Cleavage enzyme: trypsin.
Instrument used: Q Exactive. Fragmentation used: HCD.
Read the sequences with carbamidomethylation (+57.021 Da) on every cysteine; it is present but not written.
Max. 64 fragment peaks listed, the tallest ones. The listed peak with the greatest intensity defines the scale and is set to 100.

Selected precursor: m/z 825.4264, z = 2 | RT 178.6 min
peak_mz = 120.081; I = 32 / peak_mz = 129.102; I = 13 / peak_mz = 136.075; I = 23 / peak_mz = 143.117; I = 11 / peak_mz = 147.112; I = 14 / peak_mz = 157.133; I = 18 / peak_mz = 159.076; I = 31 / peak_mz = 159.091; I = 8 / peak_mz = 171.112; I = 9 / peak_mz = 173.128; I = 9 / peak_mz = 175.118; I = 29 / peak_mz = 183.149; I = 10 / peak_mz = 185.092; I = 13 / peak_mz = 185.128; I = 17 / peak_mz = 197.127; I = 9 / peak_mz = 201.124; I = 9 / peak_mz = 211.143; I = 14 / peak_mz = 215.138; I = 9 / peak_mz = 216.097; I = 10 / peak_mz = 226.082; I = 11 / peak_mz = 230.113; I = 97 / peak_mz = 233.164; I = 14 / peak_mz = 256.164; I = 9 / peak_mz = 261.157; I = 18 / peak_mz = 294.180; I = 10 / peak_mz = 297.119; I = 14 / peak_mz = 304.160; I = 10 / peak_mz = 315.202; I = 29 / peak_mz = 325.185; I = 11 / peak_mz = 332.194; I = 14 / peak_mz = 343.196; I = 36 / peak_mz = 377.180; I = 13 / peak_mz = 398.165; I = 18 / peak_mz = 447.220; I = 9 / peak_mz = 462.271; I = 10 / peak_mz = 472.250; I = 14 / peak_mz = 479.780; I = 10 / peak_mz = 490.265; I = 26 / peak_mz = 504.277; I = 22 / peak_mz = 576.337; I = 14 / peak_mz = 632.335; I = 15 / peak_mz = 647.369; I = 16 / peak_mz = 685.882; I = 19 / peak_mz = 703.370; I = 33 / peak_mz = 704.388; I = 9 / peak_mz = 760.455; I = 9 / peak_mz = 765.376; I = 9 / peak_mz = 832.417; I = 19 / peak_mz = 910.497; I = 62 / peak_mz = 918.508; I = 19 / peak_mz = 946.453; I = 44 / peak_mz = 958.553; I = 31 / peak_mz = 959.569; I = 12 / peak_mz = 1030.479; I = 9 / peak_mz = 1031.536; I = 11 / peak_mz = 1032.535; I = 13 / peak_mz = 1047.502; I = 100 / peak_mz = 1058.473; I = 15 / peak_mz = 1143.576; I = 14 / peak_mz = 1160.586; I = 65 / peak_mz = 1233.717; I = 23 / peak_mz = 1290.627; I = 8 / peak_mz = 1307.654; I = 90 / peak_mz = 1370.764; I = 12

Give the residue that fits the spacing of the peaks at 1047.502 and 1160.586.
A residue mass of 113.084, that of leucine or isoleucine (L/I), matches the observed gap of 113.084.

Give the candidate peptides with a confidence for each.
SAAIFLTNEAQSLER (confident, 99%)

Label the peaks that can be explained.
F immonium: 120.081
internal AI-CO: 157.133
b2: 159.076
internal SL-CO: 173.128
y1: 175.118
internal AI: 185.128
internal LT-H2O: 197.127
internal SL: 201.124
internal LT: 215.138
internal TN: 216.097
b3: 230.113
internal IF-CO: 233.164
internal AAI: 256.164
internal IF: 261.157
y2: 304.160
a4: 315.202
b4-H2O: 325.185
internal AIF: 332.194
b4: 343.196
a5: 462.271
b5-H2O: 472.250
b5: 490.265
y4: 504.277
y5: 632.335
y6: 703.370
b7: 704.388
y7: 832.417
y8: 946.453
y9-NH3: 1030.479
y9: 1047.502
y10: 1160.586
y11-NH3: 1290.627
y11: 1307.654